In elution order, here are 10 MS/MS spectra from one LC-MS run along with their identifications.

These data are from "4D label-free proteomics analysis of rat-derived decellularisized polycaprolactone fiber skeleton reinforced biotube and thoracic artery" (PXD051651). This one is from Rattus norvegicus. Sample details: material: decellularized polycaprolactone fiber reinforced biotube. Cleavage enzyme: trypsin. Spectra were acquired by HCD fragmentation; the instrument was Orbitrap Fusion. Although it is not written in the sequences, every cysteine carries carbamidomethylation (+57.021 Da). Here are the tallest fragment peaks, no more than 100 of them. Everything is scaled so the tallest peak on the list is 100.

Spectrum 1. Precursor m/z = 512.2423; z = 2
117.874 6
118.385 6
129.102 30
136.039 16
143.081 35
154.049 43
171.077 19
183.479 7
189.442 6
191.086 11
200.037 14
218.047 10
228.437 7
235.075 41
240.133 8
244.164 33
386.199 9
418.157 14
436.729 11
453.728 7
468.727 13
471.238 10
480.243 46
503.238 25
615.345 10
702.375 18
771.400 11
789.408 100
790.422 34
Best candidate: SM[+15.9949]SSNEKPK (prob. 99%)
Precursor mass error: -0.2 ppm
Bonds covered: 5 of 8
Peaks accounted for: 129.102: y1-H2O, 171.077: b2-CH4SO, 235.075: b2, 244.164: y2, 386.199: y7-H2O^2+, 418.157: SSNE internal, 436.729: y8-CH4SO^2+, 468.727: y8^2+, 480.243: parent-CH4SO^2+, 503.238: parent-H2O^2+, 615.345: y5, 702.375: y6, 771.400: y7-H2O, 789.408: y7

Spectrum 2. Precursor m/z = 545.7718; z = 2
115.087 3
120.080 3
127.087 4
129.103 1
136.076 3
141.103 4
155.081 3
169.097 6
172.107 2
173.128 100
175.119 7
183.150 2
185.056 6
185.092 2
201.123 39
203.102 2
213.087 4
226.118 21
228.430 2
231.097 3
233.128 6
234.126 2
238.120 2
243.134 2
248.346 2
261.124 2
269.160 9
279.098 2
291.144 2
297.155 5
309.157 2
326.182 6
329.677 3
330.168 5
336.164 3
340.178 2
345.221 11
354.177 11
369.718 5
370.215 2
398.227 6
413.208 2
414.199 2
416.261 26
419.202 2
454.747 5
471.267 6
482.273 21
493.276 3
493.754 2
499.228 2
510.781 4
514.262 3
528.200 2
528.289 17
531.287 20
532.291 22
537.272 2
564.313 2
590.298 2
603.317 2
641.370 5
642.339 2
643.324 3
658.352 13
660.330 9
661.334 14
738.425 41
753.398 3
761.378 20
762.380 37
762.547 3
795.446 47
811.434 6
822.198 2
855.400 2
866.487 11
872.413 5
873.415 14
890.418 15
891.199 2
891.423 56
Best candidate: SLETELQDR (prob. 98%)
Precursor mass error: -1.1 ppm
Bonds covered: 5 of 8
Peaks accounted for: 173.128: a2, 175.119: y1, 201.123: b2, 330.168: b3, 514.262: y4-NH3, 531.287: y4, 660.330: y5, 761.378: y6, 872.413: y7-H2O, 890.418: y7

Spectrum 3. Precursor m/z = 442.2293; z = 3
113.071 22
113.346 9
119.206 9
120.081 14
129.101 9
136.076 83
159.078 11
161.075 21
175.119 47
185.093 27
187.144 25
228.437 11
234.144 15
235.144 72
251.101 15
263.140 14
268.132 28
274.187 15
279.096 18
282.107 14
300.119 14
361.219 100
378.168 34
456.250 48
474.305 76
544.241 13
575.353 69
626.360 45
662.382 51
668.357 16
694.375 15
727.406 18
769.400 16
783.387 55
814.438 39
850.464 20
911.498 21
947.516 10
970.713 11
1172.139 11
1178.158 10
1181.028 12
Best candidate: VYDPSTSTLSVR (prob. 99%)
Precursor mass error: -0.7 ppm
Bonds covered: 9 of 11
Peaks accounted for: 136.076: imm(Y), 175.119: y1, 185.093: PS internal, 235.144: a2, 251.101: YD-CO internal, 263.140: b2, 274.187: y2, 279.096: YD internal, 282.107: DPS-H2O internal, 300.119: DPS internal, 361.219: y3, 378.168: b3, 474.305: y4, 544.241: b5-H2O, 575.353: y5, 662.382: y6, 850.464: y8, 947.516: y9

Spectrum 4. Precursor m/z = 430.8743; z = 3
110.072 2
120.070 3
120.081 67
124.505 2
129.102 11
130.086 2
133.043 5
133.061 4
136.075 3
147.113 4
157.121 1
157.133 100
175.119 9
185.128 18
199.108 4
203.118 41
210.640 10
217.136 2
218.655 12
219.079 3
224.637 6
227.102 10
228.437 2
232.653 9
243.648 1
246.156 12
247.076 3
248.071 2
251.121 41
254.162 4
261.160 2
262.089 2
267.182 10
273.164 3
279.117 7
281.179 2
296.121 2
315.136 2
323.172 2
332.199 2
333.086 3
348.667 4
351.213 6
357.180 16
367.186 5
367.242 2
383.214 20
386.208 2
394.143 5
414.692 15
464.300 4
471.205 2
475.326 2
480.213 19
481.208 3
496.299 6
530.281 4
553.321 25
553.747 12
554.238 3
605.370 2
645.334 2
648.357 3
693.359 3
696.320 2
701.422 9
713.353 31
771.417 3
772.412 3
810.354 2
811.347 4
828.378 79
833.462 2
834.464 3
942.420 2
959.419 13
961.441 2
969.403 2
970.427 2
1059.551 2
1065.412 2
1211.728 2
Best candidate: AIFMDCGIHAR (prob. 99%)
Precursor mass error: +0.1 ppm
Bonds covered: 9 of 10
Peaks accounted for: 110.072: imm(H), 120.081: imm(F), 133.043: imm(C(cam)), 157.133: a2, 175.119: y1, 185.128: b2, 219.079: MD-CO internal, 246.156: y2, 247.076: MD internal, 251.121: FM-CO internal, 261.160: IF internal, 279.117: FM internal, 332.199: b3, 333.086: DCG internal, 348.667: y6-NH3^2+, 357.180: y6^2+, 383.214: y3, 394.143: FMD internal, 414.692: y7^2+, 471.205: y8-H2O^2+, 480.213: y8^2+, 496.299: y4, 553.321: y5, 553.747: y9^2+, 696.320: y6-NH3, 713.353: y6, 811.347: y7-NH3, 828.378: y7, 959.419: y8
Further peaks fit a co-eluting peptide: LPRPPPPEMPESLKK [z=4] - 147.113: y1, 367.242: b3, 464.300: b4, 475.326: y4, 701.422: y6

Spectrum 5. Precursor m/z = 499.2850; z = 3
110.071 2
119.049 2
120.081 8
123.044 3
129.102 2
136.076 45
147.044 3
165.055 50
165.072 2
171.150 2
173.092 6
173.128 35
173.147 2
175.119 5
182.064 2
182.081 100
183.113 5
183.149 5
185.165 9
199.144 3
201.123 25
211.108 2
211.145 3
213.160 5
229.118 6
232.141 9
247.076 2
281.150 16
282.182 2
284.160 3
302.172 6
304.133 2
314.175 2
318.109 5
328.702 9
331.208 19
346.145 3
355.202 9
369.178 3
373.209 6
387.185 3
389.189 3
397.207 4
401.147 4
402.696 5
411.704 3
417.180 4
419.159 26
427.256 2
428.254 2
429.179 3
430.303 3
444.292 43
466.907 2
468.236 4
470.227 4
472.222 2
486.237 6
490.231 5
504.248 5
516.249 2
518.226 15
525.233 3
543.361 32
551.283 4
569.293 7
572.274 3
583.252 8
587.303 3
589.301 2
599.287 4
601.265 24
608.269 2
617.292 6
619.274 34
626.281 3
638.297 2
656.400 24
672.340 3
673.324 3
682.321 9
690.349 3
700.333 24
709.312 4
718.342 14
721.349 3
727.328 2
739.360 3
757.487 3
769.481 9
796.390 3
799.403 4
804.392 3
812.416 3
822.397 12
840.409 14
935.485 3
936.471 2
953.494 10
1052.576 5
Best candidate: IPPNSETTLVLVGR (prob. 99%)
Precursor mass error: -5.0 ppm
Bonds covered: 8 of 13
Peaks accounted for: 175.119: y1, 183.149: a2, 211.145: b2, 232.141: y2, 331.208: y3, 444.292: y4, 543.361: y5, 721.349: b7-H2O, 739.360: b7, 757.487: y7, 812.416: a8, 822.397: b8-H2O, 840.409: b8, 935.485: b9-H2O, 936.471: b9-NH3, 953.494: b9

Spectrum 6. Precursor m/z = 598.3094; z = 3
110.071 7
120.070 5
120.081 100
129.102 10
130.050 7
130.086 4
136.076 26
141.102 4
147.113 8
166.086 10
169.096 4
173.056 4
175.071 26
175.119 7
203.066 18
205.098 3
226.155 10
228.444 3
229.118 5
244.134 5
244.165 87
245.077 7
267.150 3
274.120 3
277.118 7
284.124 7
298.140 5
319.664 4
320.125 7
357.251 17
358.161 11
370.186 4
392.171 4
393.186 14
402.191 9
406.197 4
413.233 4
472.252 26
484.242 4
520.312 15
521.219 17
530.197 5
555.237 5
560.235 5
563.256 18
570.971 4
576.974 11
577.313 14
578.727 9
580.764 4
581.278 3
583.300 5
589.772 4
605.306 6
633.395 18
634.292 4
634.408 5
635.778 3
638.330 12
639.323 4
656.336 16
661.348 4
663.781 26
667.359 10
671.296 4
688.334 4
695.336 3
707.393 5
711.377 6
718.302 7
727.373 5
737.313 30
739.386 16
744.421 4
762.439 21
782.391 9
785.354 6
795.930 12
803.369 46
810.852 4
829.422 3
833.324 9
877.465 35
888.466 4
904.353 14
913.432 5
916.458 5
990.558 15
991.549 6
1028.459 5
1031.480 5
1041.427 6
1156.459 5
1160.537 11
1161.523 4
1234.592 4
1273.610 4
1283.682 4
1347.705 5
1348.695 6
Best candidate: DSLRPSM[+15.9949]IDELYLPK (prob. 99%)
Precursor mass error: -0.7 ppm
Bonds covered: 12 of 14
Peaks accounted for: 129.102: y1-H2O, 130.086: y1-NH3, 136.076: imm(Y), 147.113: y1, 175.071: a2, 203.066: b2, 226.155: y2-H2O, 229.118: ID internal, 244.165: y2, 245.077: DE internal, 298.140: b3-H2O, 319.664: b6-H2O^2+, 357.251: y3, 358.161: IDE internal, 393.186: b7-H2O^2+, 402.191: b7^2+, 406.197: ELY internal, 472.252: b4, 520.312: y4, 560.235: PSM[+15.9949]ID internal, 576.974: parent-CH4SO^3+, 577.313: parent-CH4SO^3+ M+1, 580.764: b10^2+, 633.395: y5, 638.330: b6-H2O, 656.336: b6, 661.348: y11^2+, 707.393: y12-CH4SO^2+, 739.386: y12^2+, 744.421: y6-H2O, 762.439: y6, 785.354: b7-H2O, 795.930: y13^2+, 803.369: b7, 877.465: y7, 888.466: a8, 916.458: b8, 990.558: y8, 1031.480: b9, 1160.537: b10, 1273.610: b11

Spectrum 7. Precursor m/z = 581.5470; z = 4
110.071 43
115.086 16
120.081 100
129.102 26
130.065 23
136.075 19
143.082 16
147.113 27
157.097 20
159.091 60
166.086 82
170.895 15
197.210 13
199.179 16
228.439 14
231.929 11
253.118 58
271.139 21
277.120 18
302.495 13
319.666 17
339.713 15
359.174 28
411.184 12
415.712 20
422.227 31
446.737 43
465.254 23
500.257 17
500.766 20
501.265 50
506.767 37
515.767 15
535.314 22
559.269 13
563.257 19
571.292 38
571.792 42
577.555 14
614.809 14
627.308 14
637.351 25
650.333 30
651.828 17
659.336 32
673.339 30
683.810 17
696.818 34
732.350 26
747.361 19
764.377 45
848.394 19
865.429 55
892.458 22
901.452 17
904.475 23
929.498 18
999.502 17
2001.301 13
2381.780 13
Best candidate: HQSNIHLVTEWITNDISSTK (prob. 99%)
Precursor mass error: -0.7 ppm
Bonds covered: 11 of 19
Peaks accounted for: 110.071: imm(H), 129.102: y1-H2O, 147.113: y1, 159.091: imm(W), 359.174: b6^2+, 415.712: b7^2+, 422.227: y4, 465.254: b8^2+, 506.767: b9-H2O^2+, 515.767: b9^2+, 535.314: y5, 563.257: b5-NH3, 571.292: b10-H2O^2+, 571.792: b10-NH3^2+, 650.333: y6, 673.339: b11^2+, 747.361: y7-NH3, 764.377: y7, 848.394: y8-NH3, 865.429: y8, 929.498: b8

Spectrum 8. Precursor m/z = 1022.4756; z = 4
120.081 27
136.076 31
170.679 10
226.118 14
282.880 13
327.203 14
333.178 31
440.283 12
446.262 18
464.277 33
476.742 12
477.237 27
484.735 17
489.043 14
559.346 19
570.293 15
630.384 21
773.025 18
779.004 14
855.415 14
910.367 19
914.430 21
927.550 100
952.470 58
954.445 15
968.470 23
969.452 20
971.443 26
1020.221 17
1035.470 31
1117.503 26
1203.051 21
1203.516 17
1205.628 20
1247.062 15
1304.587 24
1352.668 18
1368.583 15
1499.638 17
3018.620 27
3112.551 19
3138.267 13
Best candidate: LGGLVQPHDGQCHLNEANEYTASDQM[+15.9949]DYPSLALLGEK (prob. 90%)
Precursor mass error: -0.1 ppm
Bonds covered: 10 of 36
Peaks accounted for: 136.076: imm(Y), 327.203: GGLV internal, 333.178: y3, 440.283: b5, 446.262: y4, 464.277: y9^2+, 559.346: y5, 630.384: y6, 927.550: y9, 1035.470: b19^2+, 1203.051: b22^2+, 1205.628: y11, 1352.668: y12

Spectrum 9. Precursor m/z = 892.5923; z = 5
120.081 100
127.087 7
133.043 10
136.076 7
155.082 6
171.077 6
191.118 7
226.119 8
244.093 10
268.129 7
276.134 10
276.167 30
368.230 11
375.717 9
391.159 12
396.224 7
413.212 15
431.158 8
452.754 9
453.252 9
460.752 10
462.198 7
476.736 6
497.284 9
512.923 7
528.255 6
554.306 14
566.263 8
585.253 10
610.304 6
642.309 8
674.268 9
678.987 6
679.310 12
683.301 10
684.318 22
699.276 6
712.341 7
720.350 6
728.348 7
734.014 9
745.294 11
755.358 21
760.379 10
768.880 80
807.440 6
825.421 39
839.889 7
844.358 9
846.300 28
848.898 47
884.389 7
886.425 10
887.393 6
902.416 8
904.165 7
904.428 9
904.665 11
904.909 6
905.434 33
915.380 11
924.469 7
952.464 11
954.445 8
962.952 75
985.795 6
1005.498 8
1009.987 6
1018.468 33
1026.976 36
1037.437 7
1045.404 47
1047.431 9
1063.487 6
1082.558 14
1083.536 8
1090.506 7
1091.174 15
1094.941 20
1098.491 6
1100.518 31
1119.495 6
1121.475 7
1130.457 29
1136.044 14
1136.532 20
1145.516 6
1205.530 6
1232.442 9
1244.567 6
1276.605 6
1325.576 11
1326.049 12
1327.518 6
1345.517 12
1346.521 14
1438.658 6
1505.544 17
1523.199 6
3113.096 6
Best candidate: M[+15.9949]PGEGWGDPCELCPKDDEVAFQDLCPYGHGTVPSLHDTR (prob. 98%)
Precursor mass error: +3.7 ppm
Bonds covered: 21 of 38
Peaks accounted for: 120.081: imm(F), 127.087: PG-CO internal, 133.043: imm(C(cam)), 136.076: imm(Y), 155.082: PG internal, 244.093: QD internal, 276.134: FQ internal, 276.167: y2, 391.159: FQD internal, 413.212: y7^2+, 431.158: b4, 462.198: AFQD internal, 512.923: y14^3+, 528.255: y4, 566.263: y15^3+, 585.253: PKDDE internal, 610.304: y11^2+, 642.309: y17^3+, 674.268: b6, 684.318: PKDDEV internal, 720.350: y13^2+, 734.014: y19^3+, 760.379: y14-NH3^2+, 768.880: y14^2+, 825.421: y7, 839.889: y15-H2O^2+, 846.300: b8, 848.898: y15^2+, 905.434: y16^2+, 954.445: y17-NH3^2+, 962.952: y17^2+, 1018.468: y18-NH3^2+, 1026.976: y18^2+, 1045.404: b18^2+, 1082.558: y10, 1094.941: b19^2+, 1100.518: y19^2+, 1119.495: y29^3+, 1130.457: b20^2+, 1136.044: y20^2+, 1232.442: b11, 1327.518: b12-H2O, 1345.517: b12, 1346.521: b12 M+1, 1505.544: b13

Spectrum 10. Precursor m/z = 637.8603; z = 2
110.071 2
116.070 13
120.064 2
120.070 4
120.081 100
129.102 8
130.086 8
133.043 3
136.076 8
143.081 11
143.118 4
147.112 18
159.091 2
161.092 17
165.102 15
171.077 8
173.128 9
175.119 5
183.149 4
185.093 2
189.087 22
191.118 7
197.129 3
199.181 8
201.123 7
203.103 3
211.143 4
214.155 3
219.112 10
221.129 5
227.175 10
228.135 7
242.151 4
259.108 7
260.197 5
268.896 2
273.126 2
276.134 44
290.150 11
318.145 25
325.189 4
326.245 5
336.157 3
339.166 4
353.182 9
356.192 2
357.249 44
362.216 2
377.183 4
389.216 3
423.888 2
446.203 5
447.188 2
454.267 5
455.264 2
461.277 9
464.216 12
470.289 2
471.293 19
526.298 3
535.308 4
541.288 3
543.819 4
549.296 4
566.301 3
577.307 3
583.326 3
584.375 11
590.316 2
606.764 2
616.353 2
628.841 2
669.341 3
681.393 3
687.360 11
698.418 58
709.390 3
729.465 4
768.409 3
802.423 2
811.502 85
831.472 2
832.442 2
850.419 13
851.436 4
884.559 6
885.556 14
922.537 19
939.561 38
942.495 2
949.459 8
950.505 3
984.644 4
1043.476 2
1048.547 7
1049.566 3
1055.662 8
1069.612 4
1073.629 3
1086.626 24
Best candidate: STFQINLNPLK (prob. 99%)
Precursor mass error: +2.4 ppm
Bonds covered: 9 of 10
Peaks accounted for: 120.081: imm(F), 129.102: y1-H2O, 130.086: y1-NH3, 147.112: y1, 161.092: a2, 171.077: b2-H2O, 183.149: PL-CO internal, 189.087: b2, 211.143: PL internal, 214.155: QI-CO internal, 228.135: IN internal, 242.151: QI internal, 260.197: y2, 276.134: FQ internal, 318.145: b3-H2O, 325.189: LNP internal, 336.157: b3, 356.192: QIN internal, 357.249: y3, 377.183: TFQ internal, 389.216: FQI internal, 446.203: b4-H2O, 447.188: b4-NH3, 454.267: y4-NH3, 464.216: b4, 470.289: y8^2+, 471.293: y4, 535.308: y9-NH3^2+, 543.819: y9^2+, 584.375: y5, 681.393: y6-NH3, 698.418: y6, 811.502: y7, 922.537: y8-NH3, 939.561: y8, 1069.612: y9-NH3, 1086.626: y9